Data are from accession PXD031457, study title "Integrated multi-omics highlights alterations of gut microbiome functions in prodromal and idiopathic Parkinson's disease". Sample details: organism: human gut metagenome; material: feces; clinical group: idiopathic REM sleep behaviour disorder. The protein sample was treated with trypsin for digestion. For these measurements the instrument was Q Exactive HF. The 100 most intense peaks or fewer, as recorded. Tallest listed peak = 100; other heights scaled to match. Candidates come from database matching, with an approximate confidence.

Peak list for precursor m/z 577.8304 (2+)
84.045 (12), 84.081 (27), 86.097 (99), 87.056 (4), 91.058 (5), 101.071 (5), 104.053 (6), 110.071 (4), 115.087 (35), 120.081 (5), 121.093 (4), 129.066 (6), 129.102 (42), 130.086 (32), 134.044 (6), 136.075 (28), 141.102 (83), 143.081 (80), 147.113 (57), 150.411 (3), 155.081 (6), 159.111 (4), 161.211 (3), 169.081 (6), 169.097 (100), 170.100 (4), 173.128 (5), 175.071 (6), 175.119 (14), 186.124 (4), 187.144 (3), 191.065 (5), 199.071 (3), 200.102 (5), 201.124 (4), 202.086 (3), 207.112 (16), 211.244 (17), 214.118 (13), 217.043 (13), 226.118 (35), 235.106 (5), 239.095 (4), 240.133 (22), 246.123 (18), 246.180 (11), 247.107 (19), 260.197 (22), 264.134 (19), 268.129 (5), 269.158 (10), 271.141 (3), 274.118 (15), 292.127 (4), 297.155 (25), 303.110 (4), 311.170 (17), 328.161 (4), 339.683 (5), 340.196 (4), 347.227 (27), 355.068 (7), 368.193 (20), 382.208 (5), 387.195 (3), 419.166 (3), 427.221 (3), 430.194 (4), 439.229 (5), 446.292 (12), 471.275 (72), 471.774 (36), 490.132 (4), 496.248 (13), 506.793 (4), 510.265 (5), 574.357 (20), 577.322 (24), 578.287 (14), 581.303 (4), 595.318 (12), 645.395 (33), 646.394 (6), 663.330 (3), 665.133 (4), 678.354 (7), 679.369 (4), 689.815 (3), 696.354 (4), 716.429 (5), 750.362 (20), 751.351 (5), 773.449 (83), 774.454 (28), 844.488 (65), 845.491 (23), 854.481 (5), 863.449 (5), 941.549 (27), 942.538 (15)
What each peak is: 84.081 [Imm-K-NH3], 115.087 [a2], 143.081 [b2], 186.124 [a3], 200.102 [int(AAG)], 201.124 [y2-H2O], 214.118 [b3], 240.133 [int(AAP)], 271.141 [int(AAGA)], 297.155 [int(PAAG)], 311.170 [b4], 347.227 [y3], 368.193 [int(PAAGA)], 382.208 [b5], 446.292 [y4], 471.275 [y11++], 471.774 [y11++ isotope], 506.793 [y12++], 510.265 [b7], 574.357 [y6], 581.303 [b8], 645.395 [y7], 646.394 [y7 isotope], 773.449 [y9], 774.454 [y9 isotope], 844.488 [y10], 845.491 [y10 isotope], 941.549 [y11]
Candidate peptides: {"AAAPAAGAGAVKVT": "65%", "AAAPAGAAGAVKVT": "35%"}
The peaks leave doubt about the order of one residue pair.